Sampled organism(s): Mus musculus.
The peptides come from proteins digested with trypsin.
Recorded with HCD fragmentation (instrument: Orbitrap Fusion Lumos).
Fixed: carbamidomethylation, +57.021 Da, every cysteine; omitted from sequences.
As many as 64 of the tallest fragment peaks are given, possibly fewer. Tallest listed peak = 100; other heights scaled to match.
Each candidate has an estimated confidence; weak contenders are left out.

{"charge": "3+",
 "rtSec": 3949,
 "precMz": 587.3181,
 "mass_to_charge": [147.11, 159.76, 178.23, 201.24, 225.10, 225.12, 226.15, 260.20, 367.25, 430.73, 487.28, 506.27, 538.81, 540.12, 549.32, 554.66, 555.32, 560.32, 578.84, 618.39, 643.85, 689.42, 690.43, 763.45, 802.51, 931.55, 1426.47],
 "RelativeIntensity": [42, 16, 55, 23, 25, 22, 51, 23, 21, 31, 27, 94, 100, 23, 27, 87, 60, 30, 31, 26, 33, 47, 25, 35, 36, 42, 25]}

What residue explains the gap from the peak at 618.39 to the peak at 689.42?
The distance between the peaks is 71.03, which fits the residue mass of alanine (A), 71.04.

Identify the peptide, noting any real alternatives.
HSVS[Phospho]LPKELASATVIK - probable, 90%; HS[Phospho]VSLPKELASATVIK - outside chance, 10%
The peaks do not settle the modification site.

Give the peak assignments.
y1 (147.11); y2 (260.20); y6 (618.39); y7 (689.42); y8 (802.51); y9 (931.55); y11²⁺ (578.84); b2 (225.10); b5-H3PO4 (506.27); b8-H3PO4²⁺ (430.73); b9-H3PO4²⁺ (487.28); p-H3PO4³⁺ (554.66); internal PK (226.15)

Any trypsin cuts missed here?
The enzyme failed to cut after K7, giving a count of 1.

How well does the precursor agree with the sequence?
Theoretical m/z 587.3166; mass error +2.5 ppm.

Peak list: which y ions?
y1, y2, y6, y7, y8, y9 and y11.